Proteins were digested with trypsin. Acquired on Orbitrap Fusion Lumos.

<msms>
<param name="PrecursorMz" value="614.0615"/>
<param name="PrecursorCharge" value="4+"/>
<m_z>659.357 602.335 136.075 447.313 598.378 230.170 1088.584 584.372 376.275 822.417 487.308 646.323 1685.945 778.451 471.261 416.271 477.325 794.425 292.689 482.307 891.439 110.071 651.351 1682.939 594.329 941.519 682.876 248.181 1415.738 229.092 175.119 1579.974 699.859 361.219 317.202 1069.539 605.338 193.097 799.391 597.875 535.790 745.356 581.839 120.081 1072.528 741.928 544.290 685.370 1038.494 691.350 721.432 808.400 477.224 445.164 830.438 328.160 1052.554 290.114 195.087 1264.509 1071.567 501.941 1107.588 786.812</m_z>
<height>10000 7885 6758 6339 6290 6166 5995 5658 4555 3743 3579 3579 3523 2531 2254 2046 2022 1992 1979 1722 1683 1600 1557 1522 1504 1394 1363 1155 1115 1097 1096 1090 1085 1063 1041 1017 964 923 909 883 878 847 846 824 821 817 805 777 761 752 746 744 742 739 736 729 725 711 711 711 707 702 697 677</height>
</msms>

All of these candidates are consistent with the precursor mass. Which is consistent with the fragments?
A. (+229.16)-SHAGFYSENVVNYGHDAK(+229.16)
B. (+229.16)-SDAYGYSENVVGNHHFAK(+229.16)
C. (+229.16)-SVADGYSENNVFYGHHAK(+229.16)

Answer: C ((+229.16)-SVADGYSENNVFYGHHAK(+229.16)). The b and y ion matches total 3 for A, 3 for B and 20 for C.

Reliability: secure, 99%
Fragment ions:
m/z 110.071: Imm-H
m/z 120.081: Imm-F
m/z 136.075: Imm-Y
m/z 195.087: internal GH
m/z 229.092: internal NN
m/z 230.170: tag ion
m/z 292.689: y3^2
m/z 317.202: b1
m/z 328.160: internal NNV
m/z 361.219: y4^2
m/z 376.275: y1
m/z 416.271: b2
m/z 447.313: y2
m/z 471.261: y6^2
m/z 487.308: b3
m/z 584.372: y3
m/z 594.329: y8^2
m/z 602.335: b4
m/z 651.351: y9^2
m/z 659.357: b5
m/z 699.859: y10-17^2
m/z 721.432: y4
m/z 778.451: y5
m/z 794.425: a6
m/z 822.417: b6
m/z 891.439: b7-18
m/z 941.519: y6
m/z 1038.494: b8
m/z 1071.567: y7-17
m/z 1088.584: y7
m/z 1415.738: y10